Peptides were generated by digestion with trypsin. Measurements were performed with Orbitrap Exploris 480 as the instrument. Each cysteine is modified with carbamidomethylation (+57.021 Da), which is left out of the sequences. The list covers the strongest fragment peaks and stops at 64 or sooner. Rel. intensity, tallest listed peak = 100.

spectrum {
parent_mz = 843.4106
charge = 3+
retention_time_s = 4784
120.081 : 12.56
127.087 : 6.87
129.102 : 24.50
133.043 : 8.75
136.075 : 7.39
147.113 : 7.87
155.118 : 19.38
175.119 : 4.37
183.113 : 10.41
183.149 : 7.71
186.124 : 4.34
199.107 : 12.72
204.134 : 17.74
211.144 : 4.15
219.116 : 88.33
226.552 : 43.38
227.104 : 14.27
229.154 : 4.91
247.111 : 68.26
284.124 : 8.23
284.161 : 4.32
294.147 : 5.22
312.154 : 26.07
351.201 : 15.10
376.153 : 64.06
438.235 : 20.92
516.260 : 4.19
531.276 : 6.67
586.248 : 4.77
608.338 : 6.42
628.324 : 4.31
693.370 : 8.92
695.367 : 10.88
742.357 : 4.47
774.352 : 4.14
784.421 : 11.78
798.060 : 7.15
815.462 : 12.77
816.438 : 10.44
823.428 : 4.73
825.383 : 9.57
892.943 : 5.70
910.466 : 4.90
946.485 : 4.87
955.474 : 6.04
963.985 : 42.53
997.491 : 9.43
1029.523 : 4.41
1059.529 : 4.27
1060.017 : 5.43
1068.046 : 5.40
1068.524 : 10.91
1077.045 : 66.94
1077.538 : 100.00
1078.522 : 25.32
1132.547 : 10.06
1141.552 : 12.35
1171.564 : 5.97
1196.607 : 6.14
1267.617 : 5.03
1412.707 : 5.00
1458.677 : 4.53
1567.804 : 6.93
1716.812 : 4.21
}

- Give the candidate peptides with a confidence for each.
  M[+15.9949]VEPEPFDRPFGLSSQSGLSFGK (99%)

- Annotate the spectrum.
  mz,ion
147.113,y1
204.134,y2
351.201,y3
438.235,y4
608.338,y6
695.367,y7
823.428,y8
910.466,y9
997.491,y10
1567.804,y15
784.421,y15++
963.985,y18++
1077.045,y20++
1141.552,y21++
247.111,b2
376.153,b3
129.102,y1-H2O
186.124,y2-H2O
955.474,y18-NH3++
1068.046,y20-H2O++
1068.524,y20-NH3++
1132.547,y21-H2O++
183.113,b2-CH4SO
312.154,b3-CH4SO
219.116,a2
199.107,EP-CO internal
227.104,EP internal
586.248,PEPFD internal
120.081,imm. F
1077.538,y20++ isotope

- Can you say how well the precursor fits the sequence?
  The m/z calculates to 843.4091, so the error is +1.8 ppm.